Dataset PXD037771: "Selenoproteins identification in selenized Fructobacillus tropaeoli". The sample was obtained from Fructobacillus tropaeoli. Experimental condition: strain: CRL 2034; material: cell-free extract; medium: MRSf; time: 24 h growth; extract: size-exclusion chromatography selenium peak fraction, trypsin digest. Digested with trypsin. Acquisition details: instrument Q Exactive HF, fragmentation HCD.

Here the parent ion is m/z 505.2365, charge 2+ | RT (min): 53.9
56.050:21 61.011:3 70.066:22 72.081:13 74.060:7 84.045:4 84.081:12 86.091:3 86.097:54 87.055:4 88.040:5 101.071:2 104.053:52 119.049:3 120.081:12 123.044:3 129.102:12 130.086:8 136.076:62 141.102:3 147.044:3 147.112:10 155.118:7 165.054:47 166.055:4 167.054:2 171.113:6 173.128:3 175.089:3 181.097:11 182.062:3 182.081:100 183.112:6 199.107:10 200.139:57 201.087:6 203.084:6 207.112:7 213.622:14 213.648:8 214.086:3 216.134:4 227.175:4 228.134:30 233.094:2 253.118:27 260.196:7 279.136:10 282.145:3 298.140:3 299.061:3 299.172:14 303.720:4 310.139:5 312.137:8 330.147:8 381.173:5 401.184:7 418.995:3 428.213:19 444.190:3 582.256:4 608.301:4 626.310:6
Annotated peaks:
* 182.081 = y1
* 253.118 = y2
* 582.256 = y5
* 228.134 = b2
* 299.172 = b3
* 428.213 = b4
* 626.310 = b6
* 282.145 = b3-NH3
* 608.301 = b6-H2O
* 87.055 = a1
* 200.139 = a2
* 171.113 = int(PT-CO)
* 175.089 = int(MA-CO)
* 181.097 = int(PT-H2O)
* 199.107 = int(PT)
* 201.087 = int(AE)
* 203.084 = int(MA)
* 233.094 = int(TM)
* 298.140 = int(AEP)
* 312.137 = int(PTM-H2O)
* 330.147 = int(PTM)
* 401.184 = int(PTMA)
* 70.066 = Imm-P
* 74.060 = Imm-T
* 84.045 = Imm-E-H2O
* 86.097 = Imm-L/I
* 104.053 = Imm-M
* 136.076 = Imm-Y
ID: NIAEPTMAY
Probability correct: 99%
PTMs: none | Calculated mass: 1008.4586 Da | Precursor error: -0.2 ppm | Intensity explained: 67% | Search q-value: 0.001 | Measured neutral mass: 1008.458 Da | Specificity: one end was not made by the enzyme